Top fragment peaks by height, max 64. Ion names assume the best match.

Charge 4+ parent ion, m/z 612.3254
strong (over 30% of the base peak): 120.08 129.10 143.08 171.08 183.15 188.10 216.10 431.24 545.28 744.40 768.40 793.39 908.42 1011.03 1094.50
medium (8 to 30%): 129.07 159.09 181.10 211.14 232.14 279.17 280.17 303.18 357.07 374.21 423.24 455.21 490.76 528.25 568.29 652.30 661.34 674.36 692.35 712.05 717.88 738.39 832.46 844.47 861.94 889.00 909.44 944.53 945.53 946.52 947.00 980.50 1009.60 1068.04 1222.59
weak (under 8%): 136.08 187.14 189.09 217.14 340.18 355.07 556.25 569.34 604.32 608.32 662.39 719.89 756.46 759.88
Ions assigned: y2 +GR at 232.14; y3 +A at 303.18; y4 +A at 374.21; y5 +G at 431.24; y6 +N at 545.28; y7 +F at 692.35; y8 +T at 793.39; y9 +D at 908.42; y10 +W at 1094.50; y11 +K at 1222.59; y12²⁺ +V at 661.34; y13²⁺ +L at 717.88; y14²⁺ +T at 768.40; y15²⁺ +K at 832.46; y16²⁺ +L at 889.00; y18²⁺ +ED at 1011.03; y18³⁺ at 674.36; y19³⁺ +I at 712.05; y20³⁺ +P at 744.40; b2 +NT at 216.10; y6-NH3 at 528.25; y14-NH3²⁺ at 759.88; b6-H2O at 652.30; b11-NH3²⁺ at 604.32; a2 at 188.10; GA internal at 129.07; AA internal at 143.08; PI-CO internal at 183.15; PI internal at 211.14; PIE internal at 340.18; PIED internal at 455.21; PIEDL internal at 568.29; F immonium at 120.08; W immonium at 159.09
Sequence: NTPIEDLKTLVKWDTFNGAAGR
Posterior probability: 99%
Not ruled out: nothing close
Formula: C109H172N30O34; Calculated mass: 2445.2652 Da; Share of listed intensity explained: 69%; Cleavages seen: 18 of 21; Species: Cellulophaga lytica; Residues the ladder does not order: N1-T2, E5-D6, G21-R22

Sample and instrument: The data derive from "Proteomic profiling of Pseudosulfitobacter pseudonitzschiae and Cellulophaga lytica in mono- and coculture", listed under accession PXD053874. Species in the dataset: Cellulophaga lytica and Pseudosulfitobacter pseudonitzschiae. Peptides were generated by digestion with trypsin. Instrument: Orbitrap Exploris 480 (fragmentation by HCD).